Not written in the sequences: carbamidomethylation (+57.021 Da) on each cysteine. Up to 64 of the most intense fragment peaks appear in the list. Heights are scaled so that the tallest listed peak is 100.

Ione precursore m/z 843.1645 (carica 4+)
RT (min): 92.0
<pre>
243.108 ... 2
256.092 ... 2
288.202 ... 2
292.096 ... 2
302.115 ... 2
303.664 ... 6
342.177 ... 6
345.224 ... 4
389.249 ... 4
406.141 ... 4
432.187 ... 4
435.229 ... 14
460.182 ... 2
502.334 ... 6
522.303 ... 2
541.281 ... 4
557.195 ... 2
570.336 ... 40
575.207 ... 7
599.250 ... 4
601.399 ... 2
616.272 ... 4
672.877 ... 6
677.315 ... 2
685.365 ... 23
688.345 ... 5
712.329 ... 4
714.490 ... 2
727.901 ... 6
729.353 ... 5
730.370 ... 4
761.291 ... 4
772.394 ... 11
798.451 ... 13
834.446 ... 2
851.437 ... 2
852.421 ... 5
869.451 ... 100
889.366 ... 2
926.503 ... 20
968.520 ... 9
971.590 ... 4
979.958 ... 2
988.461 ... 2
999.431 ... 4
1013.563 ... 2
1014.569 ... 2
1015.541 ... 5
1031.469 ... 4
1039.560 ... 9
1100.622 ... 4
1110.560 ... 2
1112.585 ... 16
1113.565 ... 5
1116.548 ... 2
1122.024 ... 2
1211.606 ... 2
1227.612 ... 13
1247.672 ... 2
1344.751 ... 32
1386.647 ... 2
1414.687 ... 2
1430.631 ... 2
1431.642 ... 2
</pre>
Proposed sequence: SGM[+15.9949]NPLITNSLVNRTDDNAETAAVPSYSFIR (good)
Modifications: oxidation on M3
Chemical formula: C143H229N41O51S
Precursor error: -0.5 ppm
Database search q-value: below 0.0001
Residues whose order the peaks leave open: S1-M3, P5-L6, T8-S10, L11-N18, A19-A22, S28-F29, I30-R31
Matched peaks: y7 869.45, y5 685.37, y7 2+ 435.23, y6 772.39, y9 1039.56, y8 968.52, b7 729.35, y7-NH3 852.42, b6-NH3 599.25, b6 616.27, b4 406.14, b10 1031.47, b7-NH3 712.33, b21-NH3 2+ 1122.02, b18 2+ 979.96, y4 522.30, y2 288.20, y7-H2O 851.44, b3 292.10

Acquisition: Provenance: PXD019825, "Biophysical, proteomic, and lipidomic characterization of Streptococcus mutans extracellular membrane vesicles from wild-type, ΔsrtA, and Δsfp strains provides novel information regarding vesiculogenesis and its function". Organism of origin: Streptococcus mutans serotype C. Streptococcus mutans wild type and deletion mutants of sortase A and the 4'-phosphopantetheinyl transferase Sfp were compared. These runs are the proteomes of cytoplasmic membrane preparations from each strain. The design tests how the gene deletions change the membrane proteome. Sample details: material: cytoplasmic membrane; medium: Terleckyj defined medium; genotype: wild type. The protease used was trypsin. Acquisition instrument: Q Exactive HF.